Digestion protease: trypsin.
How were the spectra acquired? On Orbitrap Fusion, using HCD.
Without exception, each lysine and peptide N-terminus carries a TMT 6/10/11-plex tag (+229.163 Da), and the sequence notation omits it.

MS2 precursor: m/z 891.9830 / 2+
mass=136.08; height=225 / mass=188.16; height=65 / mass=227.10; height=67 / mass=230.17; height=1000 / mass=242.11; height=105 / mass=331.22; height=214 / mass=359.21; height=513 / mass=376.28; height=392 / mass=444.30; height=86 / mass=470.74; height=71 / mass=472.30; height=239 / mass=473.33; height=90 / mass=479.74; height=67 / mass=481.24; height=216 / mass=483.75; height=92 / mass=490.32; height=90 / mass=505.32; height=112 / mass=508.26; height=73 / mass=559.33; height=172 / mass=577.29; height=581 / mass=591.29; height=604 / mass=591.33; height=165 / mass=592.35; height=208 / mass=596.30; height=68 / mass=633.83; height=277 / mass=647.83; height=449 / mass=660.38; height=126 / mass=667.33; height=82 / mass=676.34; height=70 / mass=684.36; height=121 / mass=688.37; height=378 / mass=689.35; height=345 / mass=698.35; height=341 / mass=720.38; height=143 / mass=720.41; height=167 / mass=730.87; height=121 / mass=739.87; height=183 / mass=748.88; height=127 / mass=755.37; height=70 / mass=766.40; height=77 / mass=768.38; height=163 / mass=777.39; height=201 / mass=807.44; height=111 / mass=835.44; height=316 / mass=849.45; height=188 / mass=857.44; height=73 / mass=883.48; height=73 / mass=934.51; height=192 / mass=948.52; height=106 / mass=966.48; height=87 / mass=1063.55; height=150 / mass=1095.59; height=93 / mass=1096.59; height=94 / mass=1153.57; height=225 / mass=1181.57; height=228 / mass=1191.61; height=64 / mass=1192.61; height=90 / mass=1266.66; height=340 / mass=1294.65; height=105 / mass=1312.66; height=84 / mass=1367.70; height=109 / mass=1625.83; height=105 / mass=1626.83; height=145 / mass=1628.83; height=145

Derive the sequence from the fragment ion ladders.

The precursor's neutral mass is 1781.951 Da, given m/z 891.9830 and charge 2+.

Take water plus a proton (19.018) as the start and read the y series from the C-terminus:
y1 376.28: +357.26 = K(+229.16)
y2 505.32: +129.04 = E
y3 592.35: +87.03 = S
y4 720.41: +128.06 = Q
y5 849.45: +129.04 = E
y6 948.52: +99.07 = V
y7 1095.59: +147.07 = F
Subtract the last y ion from the whole peptide (MH+): 687.37 = a gap, left open

b ions in order from the N-terminus, measured from a proton (1.007):
b1 359.21: +358.20 = E with the terminal +229.16
b2 472.30: +113.09 = L/I
b3 559.33: +87.03 = S
b4 688.37: +129.04 = E
b5 835.44: +147.07 = F
b6 934.51: +99.07 = V
b7 1063.55: +129.04 = E
b8 1191.61: +128.06 = Q
What is left from the last b ion to MH+ less water: 573.34 = a gap, left open

This spectrum was matched to ELSEFVEQSEK, which has a computed mass of 1781.945 Da. The masses do not tell L from I, so that choice is not read from the ladders.

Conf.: 0.99
Fragment ions:
- 376.28: y1
- 505.32: y2
- 592.35: y3
- 720.41: y4
- 849.45: y5
- 948.52: y6
- 1095.59: y7
- 359.21: b1
- 472.30: b2
- 559.33: b3
- 688.37: b4
- 835.44: b5
- 934.51: b6
- 1063.55: b7
- 1191.61: b8
- 331.22: a1
- 444.30: a2
- 660.38: a4
- 807.44: a5
- 230.17: tag ion
- 1096.59: y7 13C
- 1192.61: b8 13C